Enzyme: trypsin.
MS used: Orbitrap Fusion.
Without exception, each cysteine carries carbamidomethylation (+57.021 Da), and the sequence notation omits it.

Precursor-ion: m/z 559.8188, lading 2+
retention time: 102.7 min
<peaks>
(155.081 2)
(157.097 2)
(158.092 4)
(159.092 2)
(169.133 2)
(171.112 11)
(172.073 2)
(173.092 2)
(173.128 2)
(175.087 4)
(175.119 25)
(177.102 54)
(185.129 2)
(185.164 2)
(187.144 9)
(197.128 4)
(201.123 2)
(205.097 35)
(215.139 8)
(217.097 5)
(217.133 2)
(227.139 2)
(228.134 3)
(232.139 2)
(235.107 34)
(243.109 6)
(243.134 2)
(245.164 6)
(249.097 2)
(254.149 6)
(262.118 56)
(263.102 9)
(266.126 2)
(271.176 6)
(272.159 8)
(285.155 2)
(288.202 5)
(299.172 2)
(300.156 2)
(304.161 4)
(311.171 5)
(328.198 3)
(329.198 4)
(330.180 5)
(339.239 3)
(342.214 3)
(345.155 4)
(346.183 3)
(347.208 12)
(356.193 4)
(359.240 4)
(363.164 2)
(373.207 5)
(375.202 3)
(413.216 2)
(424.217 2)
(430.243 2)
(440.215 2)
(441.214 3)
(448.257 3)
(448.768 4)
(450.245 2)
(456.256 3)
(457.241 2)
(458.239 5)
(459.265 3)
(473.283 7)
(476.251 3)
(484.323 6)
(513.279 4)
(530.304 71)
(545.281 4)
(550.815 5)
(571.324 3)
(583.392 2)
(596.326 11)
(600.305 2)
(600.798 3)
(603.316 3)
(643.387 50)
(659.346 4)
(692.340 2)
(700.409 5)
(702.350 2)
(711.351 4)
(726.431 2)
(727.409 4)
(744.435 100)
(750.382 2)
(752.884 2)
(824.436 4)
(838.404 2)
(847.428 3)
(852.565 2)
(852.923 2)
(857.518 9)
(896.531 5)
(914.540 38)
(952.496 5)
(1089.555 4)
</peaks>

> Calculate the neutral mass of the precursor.
(m/z − 1.00728) × 2 = 1117.623 Da.

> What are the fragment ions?
y1: 175.12
y2: 288.20
y3: 359.24
y4: 473.28
y5: 530.30
y6: 643.39
y7: 744.44
y8: 857.52
y9: 914.54
b2: 205.10
b3: 262.12
b4: 375.20
b5: 476.25
y1-NH3: 158.09
y2-NH3: 271.18
y3-NH3: 342.21
y4-NH3: 456.26
y5-NH3: 513.28
y7-H2O: 726.43
y7-NH3: 727.41
y9-H2O: 896.53
y9-H2O++: 448.77
b5-H2O: 458.24
b6-H2O: 571.32
a2: 177.10
a4: 347.21
a5: 448.26
precursor-H2O++: 550.82
int GL: 171.11
int GN: 172.07
int AL: 185.13
int LT-CO: 187.14
int LT-H2O: 197.13
int LT: 215.14
int GNA: 243.11
int GLT-H2O: 254.15
int GLT: 272.16
int LGN: 285.16
int NAL: 299.17
int LGNA: 356.19

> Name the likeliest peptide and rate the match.
GFGLTLGNALR
Match probability: 99%
Another precursor seems to contribute: DFVGIEATSVQHQIDHLNGR, charge 4, m/z 559.78; its peaks: y2 232.14, b2 263.10, y3 346.18, y4 459.27, y5 596.33, y6 711.35, y7 824.44, y8 952.50, y9 1089.56